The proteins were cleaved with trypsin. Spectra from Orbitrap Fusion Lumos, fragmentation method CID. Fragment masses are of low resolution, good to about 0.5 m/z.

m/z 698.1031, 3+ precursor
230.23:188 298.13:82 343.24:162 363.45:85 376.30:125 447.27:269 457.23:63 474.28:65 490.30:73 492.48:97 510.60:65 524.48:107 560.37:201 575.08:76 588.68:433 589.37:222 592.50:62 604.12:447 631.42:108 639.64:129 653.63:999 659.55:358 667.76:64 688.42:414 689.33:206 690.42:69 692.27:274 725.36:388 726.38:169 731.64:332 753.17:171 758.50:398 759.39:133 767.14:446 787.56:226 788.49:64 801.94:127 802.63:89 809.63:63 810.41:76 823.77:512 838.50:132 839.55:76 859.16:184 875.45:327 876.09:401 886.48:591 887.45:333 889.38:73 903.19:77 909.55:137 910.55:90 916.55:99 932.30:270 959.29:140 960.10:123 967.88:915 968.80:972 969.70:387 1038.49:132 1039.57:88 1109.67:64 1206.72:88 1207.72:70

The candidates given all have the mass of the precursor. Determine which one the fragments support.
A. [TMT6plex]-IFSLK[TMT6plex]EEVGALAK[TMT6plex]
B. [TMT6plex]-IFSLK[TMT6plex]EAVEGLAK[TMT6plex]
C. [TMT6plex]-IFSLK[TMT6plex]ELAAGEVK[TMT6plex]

The peptide is [TMT6plex]-IFSLK[TMT6plex]EEVGALAK[TMT6plex] (A). The counts of b and y ions that match are 20 for A, 15 for B and 13 for C.

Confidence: 99%
Explained peaks: b1 at 343.24, y1 at 376.30, y2 at 447.27, b2 at 490.30, b5 2+ at 524.48, y3 at 560.37, b6 2+ at 588.68, y4 at 631.42, b7 2+ at 653.63, y5 at 688.42, y5 isotope at 689.33, prec-H2O 3+ at 692.27, b9 2+ at 731.64, y10 2+ at 758.50, b10 2+ at 767.14, y6 at 787.56, y6 isotope at 788.49, y11 2+ at 801.94, b11 2+ at 823.77, b12 2+ at 859.16, y12 2+ at 875.45, y7 at 916.55